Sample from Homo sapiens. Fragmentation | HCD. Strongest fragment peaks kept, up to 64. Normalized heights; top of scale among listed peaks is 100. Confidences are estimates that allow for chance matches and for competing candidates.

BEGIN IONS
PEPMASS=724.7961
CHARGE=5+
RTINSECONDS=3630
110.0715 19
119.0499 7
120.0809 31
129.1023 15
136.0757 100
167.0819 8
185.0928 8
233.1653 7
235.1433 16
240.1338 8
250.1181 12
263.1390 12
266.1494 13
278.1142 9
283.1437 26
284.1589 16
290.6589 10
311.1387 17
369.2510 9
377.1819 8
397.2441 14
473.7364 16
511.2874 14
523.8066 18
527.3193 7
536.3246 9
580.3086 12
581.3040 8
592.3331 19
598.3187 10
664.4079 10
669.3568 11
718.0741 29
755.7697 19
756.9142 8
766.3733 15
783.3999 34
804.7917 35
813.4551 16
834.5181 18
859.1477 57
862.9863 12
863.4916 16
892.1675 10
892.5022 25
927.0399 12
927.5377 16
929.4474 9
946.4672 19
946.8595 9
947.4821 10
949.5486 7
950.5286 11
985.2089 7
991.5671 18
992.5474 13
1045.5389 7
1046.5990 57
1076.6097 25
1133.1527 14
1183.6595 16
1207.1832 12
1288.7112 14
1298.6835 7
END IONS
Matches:
#1 PSVINSANYVYFLGLEKVLTLDHPDAVKLFTR, 0.99
Mods: none; Molecular formula: C169H263N41O47; Theoretical neutral mass: 3618.9450 Da; Precursor error: -0.2 ppm; Protein: Geranylgeranyl pyrophosphate synthase (GGPS1, O95749); Measured neutral mass: 3618.944 Da; Order not fixed by the main ion series: P1-S2, G14-L15, T20-L21, A26-V27, L29-R32
Fragment annotation: 536.3246 [y4]; 664.4079 [y5]; 834.5181 [y7]; 949.5486 [y8]; 1046.5990 [y9]; 523.8066 [y9++]; 1183.6595 [y10]; 592.3331 [y10++]; 1298.6835 [y11]; 756.9142 [y13++]; 813.4551 [y14++]; 862.9863 [y15++]; 927.0399 [y16++]; 991.5671 [y17++]; 1076.6097 [y19++]; 718.0741 [y19+++]; 1133.1527 [y20++]; 755.7697 [y20+++]; 804.7917 [y21+++]; 859.1477 [y22+++]; 892.1675 [y23+++]; 185.0928 [b2]; 284.1589 [b3]; 397.2441 [b4]; 511.2874 [b5]; 598.3187 [b6]; 669.3568 [b7]; 783.3999 [b8]; 946.4672 [b9]; 1045.5389 [b10]; 167.0819 [b2-H2O]; 266.1494 [b3-H2O]; 580.3086 [b6-H2O]; 766.3733 [b8-NH3]; 929.4474 [b9-NH3]; 369.2510 [a4]; 235.1433 [internal-YV-CO]; 250.1181 [internal-NY-CO]; 263.1390 [internal-YV]; 278.1142 [internal-NY]; 283.1437 [internal-YF-CO]; 311.1387 [internal-YF]; 377.1819 [internal-NYV]; 110.0715 [H immonium]; 120.0809 [F immonium]; 136.0757 [Y immonium]; 863.4916 [y15++ isotope]; 892.5022 [y23+++ isotope]; 927.5377 [y16++ isotope]